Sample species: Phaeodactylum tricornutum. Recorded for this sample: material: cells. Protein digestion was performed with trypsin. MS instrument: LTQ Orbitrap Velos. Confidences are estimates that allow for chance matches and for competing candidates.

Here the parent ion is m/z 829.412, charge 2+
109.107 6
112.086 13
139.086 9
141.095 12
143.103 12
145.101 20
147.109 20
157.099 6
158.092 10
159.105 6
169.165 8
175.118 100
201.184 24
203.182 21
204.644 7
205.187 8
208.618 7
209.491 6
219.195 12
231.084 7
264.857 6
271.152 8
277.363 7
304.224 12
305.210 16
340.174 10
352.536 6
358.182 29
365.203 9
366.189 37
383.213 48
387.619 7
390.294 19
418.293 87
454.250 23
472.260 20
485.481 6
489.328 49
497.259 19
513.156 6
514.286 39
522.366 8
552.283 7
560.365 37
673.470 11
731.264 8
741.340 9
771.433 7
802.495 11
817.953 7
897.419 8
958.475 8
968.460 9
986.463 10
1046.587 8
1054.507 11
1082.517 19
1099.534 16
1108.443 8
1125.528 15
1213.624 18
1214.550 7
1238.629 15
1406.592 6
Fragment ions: y1 = 175.12; b1 = 418.29; b2 = 489.33; y5-H3PO4 = 514.29; b3 = 560.37; a1 = 390.29; whole tag = 305.21; Imm-R-NH3 = 112.09; b5 = 802.50; y1-NH3 = 158.09
Proposed sequence: (+304.21)-LAAIEEDGGS(+79.97)RR
Reliability: confident
Modifications: an iTRAQ 8-plex tag on the N-terminus and phosphorylation on S10; Monoisotopic mass: 1656.8139 Da; Intensity explained: 37%; Bonds covered: 5 of 11; Source protein: Phospholipid-transporting ATPase (ATPase-P4, B7G6C5); Organism: Phaeodactylum tricornutum; Precursor neutral mass: 1656.809 Da; Stretches of unproven order: I4-E5, E6-R11